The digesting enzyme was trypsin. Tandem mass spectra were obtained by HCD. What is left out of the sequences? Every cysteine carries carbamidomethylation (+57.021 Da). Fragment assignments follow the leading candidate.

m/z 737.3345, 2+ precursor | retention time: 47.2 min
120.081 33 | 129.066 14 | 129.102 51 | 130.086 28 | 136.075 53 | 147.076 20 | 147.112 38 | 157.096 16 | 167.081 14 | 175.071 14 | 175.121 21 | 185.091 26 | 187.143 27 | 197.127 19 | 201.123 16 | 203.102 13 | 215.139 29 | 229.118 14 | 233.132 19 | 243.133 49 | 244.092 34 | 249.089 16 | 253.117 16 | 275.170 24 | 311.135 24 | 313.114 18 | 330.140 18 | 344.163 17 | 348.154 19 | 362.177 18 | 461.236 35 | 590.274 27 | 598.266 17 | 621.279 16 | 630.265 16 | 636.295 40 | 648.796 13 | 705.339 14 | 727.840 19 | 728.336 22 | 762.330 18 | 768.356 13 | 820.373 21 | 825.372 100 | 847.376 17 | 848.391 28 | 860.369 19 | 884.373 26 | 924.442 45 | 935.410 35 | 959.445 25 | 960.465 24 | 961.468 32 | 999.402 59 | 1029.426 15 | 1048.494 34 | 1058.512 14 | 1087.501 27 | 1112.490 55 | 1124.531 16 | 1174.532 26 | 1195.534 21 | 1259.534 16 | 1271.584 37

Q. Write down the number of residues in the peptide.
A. Length: 13 residues.

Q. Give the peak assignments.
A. 120.081 = imm. F, 129.102 = y(1)-H2O, 130.086 = y(1)-NH3, 147.112 = y(1), 187.143 = a(2), 197.127 = b(2)-H2O, 201.123 = y(2)-NH3, 215.139 = b(2), 244.092 = int(GEG), 275.170 = y(3), 344.163 = b(3)-H2O, 362.177 = b(3), 461.236 = y(5), 590.274 = b(5), 598.266 = y(11)-CH4SO++, 630.265 = y(11)++, 728.336 = prec-H2O++, 884.373 = b(7), 935.410 = y(9)-CH4SO, 999.402 = y(9), 1048.494 = y(10)-CH4SO, 1112.490 = y(10), 1195.534 = y(11)-CH4SO, 1259.534 = y(11)

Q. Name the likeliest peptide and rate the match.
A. LTM(+15.99)LDM(+15.99)FEGEGAK - 0.99

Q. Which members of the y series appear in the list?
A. y1, y3, y5, y9, y10 and y11.

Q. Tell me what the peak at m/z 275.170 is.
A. mz=275.170; ion=y(3); description=the last 3 residues (GAK), charge 1+

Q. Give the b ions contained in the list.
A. b2, b3, b5 and b7.

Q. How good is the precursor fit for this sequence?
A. Taking 737.3336 as the calculated m/z, the error equals +1.2 ppm.